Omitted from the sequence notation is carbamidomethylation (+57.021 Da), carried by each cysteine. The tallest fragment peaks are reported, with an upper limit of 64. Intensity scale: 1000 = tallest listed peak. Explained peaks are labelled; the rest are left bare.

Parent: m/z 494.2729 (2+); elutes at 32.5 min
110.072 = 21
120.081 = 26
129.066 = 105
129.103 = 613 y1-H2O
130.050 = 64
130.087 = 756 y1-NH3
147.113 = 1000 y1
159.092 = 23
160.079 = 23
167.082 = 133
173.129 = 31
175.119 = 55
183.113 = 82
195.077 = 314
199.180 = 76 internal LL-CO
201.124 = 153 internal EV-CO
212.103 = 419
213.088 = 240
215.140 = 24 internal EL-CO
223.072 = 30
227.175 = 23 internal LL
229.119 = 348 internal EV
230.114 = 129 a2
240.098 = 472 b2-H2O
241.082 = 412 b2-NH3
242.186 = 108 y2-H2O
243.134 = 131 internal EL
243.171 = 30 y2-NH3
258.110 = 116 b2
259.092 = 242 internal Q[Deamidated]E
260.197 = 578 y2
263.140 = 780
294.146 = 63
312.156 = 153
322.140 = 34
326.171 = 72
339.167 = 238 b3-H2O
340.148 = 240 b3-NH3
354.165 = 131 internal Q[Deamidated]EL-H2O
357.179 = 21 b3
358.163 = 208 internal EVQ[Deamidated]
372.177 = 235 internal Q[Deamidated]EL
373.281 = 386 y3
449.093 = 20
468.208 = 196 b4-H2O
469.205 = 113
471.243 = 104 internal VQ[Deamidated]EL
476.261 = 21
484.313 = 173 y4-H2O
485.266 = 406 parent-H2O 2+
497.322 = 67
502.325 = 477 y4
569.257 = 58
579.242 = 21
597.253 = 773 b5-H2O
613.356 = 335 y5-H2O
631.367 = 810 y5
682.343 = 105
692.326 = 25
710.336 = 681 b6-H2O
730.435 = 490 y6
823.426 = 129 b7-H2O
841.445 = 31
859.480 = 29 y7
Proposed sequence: QEVQ[Deamidated]ELLK
Match probability: 0.99
Modifications: deamidation on Q4; Elemental formula: C43H74N10O16; Calculated mass: 986.5284 Da; Error: +2.9 ppm; Bond coverage: 7 of 7; Order not fixed by the main ion series: none

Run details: Taxon: Homo sapiens. Cleavage enzyme: trypsin. Dissociation method: HCD.